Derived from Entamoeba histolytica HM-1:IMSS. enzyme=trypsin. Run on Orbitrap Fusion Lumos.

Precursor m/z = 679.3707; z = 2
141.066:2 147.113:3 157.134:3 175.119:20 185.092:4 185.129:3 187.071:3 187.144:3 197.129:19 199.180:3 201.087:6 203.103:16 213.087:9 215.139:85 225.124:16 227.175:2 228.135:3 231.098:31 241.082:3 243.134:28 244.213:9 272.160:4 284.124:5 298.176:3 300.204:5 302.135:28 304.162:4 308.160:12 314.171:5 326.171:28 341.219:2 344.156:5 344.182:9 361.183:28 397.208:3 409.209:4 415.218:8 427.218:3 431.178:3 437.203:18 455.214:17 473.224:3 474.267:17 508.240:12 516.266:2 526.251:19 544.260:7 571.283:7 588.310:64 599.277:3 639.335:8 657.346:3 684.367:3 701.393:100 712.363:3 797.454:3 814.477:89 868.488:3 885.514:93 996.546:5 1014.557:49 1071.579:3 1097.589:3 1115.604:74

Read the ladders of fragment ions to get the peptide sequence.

Precursor record: m/z 679.3707 | charge 2+ | neutral mass 1356.727 Da.

The y ladder begins at 19.018 (water plus a proton) and is read from the C-terminus:
y1 175.119: +156.101 = R
y2 304.162: +129.043 = E
y3 361.183: +57.021 = G
y4 474.267: +113.084 = L/I
y5 588.310: +114.043 = N
y6 701.393: +113.083 = L/I
y7 814.477: +113.084 = L/I
y8 885.514: +71.037 = A
y9 1014.557: +129.043 = E
y10 1115.604: +101.047 = T
Delta mass, final y ion to intact peptide (MH+): 242.13 = a gap, perhaps E + L/I, or K + N

Start at 1.007 (a proton) and follow the b series from the N-terminus:
b2 243.134: +242.127 = a gap, perhaps E + L/I, or K + N
b3 344.182: +101.048 = T
b4 473.224: +129.042 = E
b5 544.260: +71.036 = A
b6 657.346: +113.086 = L/I

What the steps support is <gap 242.127>TEALLNLGER; they leave the rest open. L = Leu or Ile.

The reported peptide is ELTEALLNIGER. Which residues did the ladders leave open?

242.127: EL, 242.127 by calculation
The whole peptide comes to 1356.725 Da, against 1356.727 measured.

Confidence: high
Assigned peaks: 157.13 (int(AL-CO)), 175.12 (y(1)), 185.13 (int(AL)), 187.07 (int(GE)), 199.18 (int(LL-CO)), 201.09 (int(EA)), 203.10 (int(TE-CO)), 213.09 (int(TE-H2O)), 215.14 (a(2)), 225.12 (b(2)-H2O), 227.18 (int(LL)), 228.14 (int(LN)), 231.10 (int(TE)), 243.13 (b(2)), 284.12 (int(TEA-H2O)), 302.14 (int(TEA)), 304.16 (y(2)), 314.17 (int(EAL)), 326.17 (b(3)-H2O), 341.22 (int(LLN)), 344.16 (y(3)-NH3), 344.18 (b(3)), 361.18 (y(3)), 415.22 (int(LTEA)), 455.21 (b(4)-H2O), 473.22 (b(4)), 474.27 (y(4)), 516.27 (a(5)), 526.25 (b(5)-H2O), 544.26 (b(5)), 571.28 (y(5)-NH3), 588.31 (y(5)), 639.34 (b(6)-H2O), 657.35 (b(6)), 684.37 (y(6)-NH3), 701.39 (y(6)), 797.45 (y(7)-NH3), 814.48 (y(7)), 868.49 (y(8)-NH3), 885.51 (y(8)), 996.55 (y(9)-H2O), 1014.56 (y(9)), 1097.59 (y(10)-H2O), 1115.60 (y(10))